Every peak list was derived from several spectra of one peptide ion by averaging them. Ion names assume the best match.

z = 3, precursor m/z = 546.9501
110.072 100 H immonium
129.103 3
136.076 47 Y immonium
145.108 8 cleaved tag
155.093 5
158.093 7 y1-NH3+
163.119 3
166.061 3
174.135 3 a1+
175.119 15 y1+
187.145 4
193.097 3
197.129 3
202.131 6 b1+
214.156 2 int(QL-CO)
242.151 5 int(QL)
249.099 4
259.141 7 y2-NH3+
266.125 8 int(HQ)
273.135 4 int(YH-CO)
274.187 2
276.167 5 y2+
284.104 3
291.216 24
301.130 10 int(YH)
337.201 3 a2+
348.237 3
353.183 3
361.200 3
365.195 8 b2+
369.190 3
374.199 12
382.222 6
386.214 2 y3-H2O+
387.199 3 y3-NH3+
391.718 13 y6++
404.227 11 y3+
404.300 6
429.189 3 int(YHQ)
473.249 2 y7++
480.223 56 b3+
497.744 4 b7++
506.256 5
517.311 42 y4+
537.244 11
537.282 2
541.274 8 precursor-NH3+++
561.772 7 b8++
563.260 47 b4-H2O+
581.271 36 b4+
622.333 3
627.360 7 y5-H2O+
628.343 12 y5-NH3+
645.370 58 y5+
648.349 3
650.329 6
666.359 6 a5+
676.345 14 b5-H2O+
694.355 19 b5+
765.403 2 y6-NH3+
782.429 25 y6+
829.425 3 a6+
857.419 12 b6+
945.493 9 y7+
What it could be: {"(itraq4)-GYDTIYHQLQTR": 0.99}
Modified residues: an iTRAQ 4-plex tag on the N-terminus; Calculated mass: 1637.8284 Da; Explained intensity: 84%; Order taken from the database: none

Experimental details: Species sampled: Plasmodium falciparum. Dissociation method: HCD.